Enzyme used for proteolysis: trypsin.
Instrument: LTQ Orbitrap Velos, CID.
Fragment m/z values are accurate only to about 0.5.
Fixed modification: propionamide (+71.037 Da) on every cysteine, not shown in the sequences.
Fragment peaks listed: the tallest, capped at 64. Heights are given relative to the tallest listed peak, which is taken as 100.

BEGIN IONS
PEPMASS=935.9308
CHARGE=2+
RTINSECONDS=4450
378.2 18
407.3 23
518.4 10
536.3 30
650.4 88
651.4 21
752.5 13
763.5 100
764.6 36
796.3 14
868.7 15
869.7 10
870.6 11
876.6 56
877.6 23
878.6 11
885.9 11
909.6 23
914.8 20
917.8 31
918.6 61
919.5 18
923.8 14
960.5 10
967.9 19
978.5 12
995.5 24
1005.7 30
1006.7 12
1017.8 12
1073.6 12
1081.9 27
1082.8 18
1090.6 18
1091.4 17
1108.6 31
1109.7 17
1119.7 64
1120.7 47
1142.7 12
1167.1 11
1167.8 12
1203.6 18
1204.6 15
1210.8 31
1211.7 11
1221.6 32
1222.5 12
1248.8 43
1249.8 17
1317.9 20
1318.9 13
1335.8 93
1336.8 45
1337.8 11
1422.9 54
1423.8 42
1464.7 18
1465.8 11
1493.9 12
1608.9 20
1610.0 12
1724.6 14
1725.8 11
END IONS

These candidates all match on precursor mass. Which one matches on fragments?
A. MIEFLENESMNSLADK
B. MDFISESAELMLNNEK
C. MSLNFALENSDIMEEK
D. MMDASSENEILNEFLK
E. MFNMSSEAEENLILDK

Answer: D, MMDASSENEILNEFLK.

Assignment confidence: 0.99
Labelled peaks: b3+ at 378.2 | y3+ at 407.3 | y4-H2O+ or b5-H2O+ at 518.4 | b5+ or y4+ at 536.3 | y5+ at 650.4 | y5+ isotope at 651.4 | b7+ at 752.5 | y6+ at 763.5 | y6+ isotope at 764.6 | y15++ at 870.6 | y7+ at 876.6 | y7+ isotope at 877.6 | b9+ at 995.5 | y8+ at 1005.7 | y8+ isotope at 1006.7 | b10-H2O+ at 1090.6 | b10+ at 1108.6 | b10+ isotope at 1109.7 | y9+ at 1119.7 | y9+ isotope at 1120.7 | b11-H2O+ at 1203.6 | b11+ at 1221.6 | b11+ isotope at 1222.5 | y10+ at 1248.8 | y10+ isotope at 1249.8 | y11+ at 1335.8 | y11+ isotope at 1336.8 | y12+ at 1422.9 | y12+ isotope at 1423.8 | b13+ at 1464.7 | b13+ isotope at 1465.8 | y13+ at 1493.9 | y14+ at 1608.9 | y14+ isotope at 1610.0